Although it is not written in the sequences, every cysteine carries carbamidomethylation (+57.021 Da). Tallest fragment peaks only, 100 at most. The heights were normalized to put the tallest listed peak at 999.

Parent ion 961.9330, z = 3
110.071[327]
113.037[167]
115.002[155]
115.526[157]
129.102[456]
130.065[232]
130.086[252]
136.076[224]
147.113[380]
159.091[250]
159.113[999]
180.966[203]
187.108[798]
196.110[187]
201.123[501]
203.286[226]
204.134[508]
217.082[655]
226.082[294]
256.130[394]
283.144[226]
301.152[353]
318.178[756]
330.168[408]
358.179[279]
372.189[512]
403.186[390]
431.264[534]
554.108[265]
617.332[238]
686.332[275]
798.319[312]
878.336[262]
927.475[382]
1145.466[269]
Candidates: not identified
Neutral mass: 2882.777 Da

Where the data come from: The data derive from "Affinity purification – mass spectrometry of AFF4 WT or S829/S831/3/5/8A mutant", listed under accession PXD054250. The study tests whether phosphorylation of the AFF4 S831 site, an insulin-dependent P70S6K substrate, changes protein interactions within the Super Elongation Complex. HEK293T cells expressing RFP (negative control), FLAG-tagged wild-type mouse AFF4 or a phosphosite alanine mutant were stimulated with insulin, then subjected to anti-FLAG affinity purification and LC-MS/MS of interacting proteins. Sample details: organism: Homo sapiens; strain: HEK293T; material: cells; treatment: insulin; dose: 100 nM; time: 30 min; extract: anti-FLAG immunoprecipitation. Protease: trypsin. For these measurements the instrument was Orbitrap Fusion Lumos. Peaks come from MaxQuant's processed lists, in which most multiply charged fragments are given as 1+.